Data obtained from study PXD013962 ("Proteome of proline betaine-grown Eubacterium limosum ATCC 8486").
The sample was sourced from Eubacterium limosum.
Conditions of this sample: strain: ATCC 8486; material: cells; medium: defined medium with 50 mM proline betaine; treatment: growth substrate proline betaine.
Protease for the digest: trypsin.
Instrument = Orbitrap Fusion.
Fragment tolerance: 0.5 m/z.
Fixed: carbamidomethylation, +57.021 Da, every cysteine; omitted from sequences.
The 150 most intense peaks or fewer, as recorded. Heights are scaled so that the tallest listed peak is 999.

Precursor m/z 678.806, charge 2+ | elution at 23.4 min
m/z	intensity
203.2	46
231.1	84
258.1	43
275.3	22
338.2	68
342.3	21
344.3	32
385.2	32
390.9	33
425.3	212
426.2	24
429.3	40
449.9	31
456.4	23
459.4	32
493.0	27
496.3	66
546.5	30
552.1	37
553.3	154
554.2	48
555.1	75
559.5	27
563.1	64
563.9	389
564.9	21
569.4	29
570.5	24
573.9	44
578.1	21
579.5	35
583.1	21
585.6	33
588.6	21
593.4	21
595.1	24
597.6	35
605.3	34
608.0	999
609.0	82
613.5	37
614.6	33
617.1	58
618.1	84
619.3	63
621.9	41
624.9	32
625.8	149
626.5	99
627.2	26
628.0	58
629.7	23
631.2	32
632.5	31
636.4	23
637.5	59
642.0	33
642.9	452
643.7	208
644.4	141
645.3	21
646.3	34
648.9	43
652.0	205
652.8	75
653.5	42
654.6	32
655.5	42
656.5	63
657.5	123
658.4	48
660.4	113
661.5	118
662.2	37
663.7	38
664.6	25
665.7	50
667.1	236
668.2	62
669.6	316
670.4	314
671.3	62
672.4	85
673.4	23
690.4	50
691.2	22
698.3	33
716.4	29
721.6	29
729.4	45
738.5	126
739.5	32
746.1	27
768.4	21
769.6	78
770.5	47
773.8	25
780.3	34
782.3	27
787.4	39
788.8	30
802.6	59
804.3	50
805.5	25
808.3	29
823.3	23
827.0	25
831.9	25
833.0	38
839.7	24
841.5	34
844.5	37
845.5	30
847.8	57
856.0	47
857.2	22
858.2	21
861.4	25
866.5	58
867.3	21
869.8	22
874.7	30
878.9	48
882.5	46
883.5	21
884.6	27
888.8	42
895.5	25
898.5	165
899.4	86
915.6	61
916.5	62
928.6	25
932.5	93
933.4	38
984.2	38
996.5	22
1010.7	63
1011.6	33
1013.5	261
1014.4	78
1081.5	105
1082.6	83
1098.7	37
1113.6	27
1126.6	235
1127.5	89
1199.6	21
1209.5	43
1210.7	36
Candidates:
* MVLDCANGASYR, 99%
Chemical formula: C55H89N17O19S2
Monoisotopic mass: 1355.5962 Da
Explained intensity: 28%
Source protein: Phosphoglucosamine mutase (glmM, A0AAC9QWW3)
Location: 172-183
Measured neutral mass: 1355.597 Da
Residues the ladder does not order: M1-V2, Y11-R12
Peaks accounted for: 338.2 -> y2, 425.3 -> y3, 496.3 -> y4, 553.3 -> y5, 738.5 -> y7, 898.5 -> y8, 1013.5 -> y9, 1126.6 -> y10, 563.9 -> y10^2, 231.1 -> b2, 344.3 -> b3, 459.4 -> b4, 690.4 -> b6, 861.4 -> b8, 932.5 -> b9, 672.4 -> b6-H2O, 787.4 -> b7-NH3, 203.2 -> a2, 669.6 -> precursor-H2O^2, 426.2 -> y3 M+1, 554.2 -> y5 M+1, 673.4 -> b6-H2O M+1, 691.2 -> b6 M+1, 739.5 -> y7 M+1, 899.4 -> y8 M+1, 933.4 -> b9 M+1, 1014.4 -> y9 M+1, 1127.5 -> y10 M+1